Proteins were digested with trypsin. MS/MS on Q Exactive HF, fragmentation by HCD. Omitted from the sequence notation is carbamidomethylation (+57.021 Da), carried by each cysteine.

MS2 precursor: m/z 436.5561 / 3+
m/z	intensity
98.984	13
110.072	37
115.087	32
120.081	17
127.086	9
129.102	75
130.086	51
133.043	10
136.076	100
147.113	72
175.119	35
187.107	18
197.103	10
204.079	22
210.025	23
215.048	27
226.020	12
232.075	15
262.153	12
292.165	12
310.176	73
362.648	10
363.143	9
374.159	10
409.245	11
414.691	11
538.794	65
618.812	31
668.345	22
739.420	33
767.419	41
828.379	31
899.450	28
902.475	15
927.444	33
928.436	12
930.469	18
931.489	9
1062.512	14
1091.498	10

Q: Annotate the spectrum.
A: 147.11 [y1]; 310.18 [y2]; 409.25 [y3]; 538.79 [y10++]; 618.81 [y11++]; 232.08 [b2]; 828.38 [b8]; 414.69 [b8++]; 129.10 [y1-H2O]; 130.09 [y1-NH3]; 292.17 [y2-H2O]; 204.08 [a2]; 374.16 [int(CGR)]; 133.04 [immonium C(cam)]; 136.08 [immonium Y]

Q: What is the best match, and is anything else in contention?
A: {"ACGRPQGTAVYK": "very strong"}

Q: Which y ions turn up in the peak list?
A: y1, y2, y3, y10 and y11.

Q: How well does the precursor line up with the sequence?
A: The theoretical value, m/z 436.5557, yields a relative error of +1.0 ppm.